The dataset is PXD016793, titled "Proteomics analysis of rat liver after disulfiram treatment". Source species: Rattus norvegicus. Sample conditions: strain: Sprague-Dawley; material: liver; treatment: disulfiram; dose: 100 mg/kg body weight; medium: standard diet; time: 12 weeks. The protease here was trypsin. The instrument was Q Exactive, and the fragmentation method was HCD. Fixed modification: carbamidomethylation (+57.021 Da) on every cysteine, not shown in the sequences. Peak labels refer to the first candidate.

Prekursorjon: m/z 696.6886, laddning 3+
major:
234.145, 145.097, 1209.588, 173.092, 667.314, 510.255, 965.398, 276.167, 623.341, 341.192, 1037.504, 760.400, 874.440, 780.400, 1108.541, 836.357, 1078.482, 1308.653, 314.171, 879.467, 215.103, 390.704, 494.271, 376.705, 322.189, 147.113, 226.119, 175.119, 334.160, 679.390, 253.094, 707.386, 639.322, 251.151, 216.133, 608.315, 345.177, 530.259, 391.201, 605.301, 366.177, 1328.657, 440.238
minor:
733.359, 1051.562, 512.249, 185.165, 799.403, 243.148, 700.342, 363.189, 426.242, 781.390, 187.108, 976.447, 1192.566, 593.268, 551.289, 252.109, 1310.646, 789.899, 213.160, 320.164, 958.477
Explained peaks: [(147.11, "y1"), (234.15, "y2"), (363.19, "y3"), (510.26, "y4"), (623.34, "y5"), (760.40, "y6"), (874.44, "y7"), (1037.50, "y8"), (1108.54, "y9"), (1209.59, "y10"), (605.30, "y10²⁺"), (1308.65, "y11"), (958.48, "y16²⁺"), (173.09, "b2"), (530.26, "b5"), (667.31, "b6"), (334.16, "b6²⁺"), (780.40, "b7"), (390.70, "b7²⁺"), (879.47, "b8"), (440.24, "b8²⁺"), (1051.56, "b10"), (1328.66, "b12"), (733.36, "b13²⁺"), (789.90, "b14²⁺"), (216.13, "y2-H2O"), (345.18, "y3-H2O"), (1192.57, "y10-NH3"), (512.25, "b5-H2O"), (1310.65, "b12-H2O"), (781.39, "b14-NH3²⁺"), (145.10, "a2"), (639.32, "a6"), (185.17, "internal LV-CO"), (213.16, "internal LV"), (251.15, "internal HL"), (252.11, "internal NH"), (253.09, "internal DH"), (366.18, "internal DHL"), (494.27, "internal KDHL")]
Peptide call: TANKDHLVTAYNHLFESK
Match confidence: 99%
Modified residues: none
Calculated monoisotopic mass: 2087.0436 Da
Protein: peptidylprolyl isomerase (Fkbp3, A0A8I6AGJ8)
Protein positions: 53-70
Order taken from the database: T1-A2, N3-D5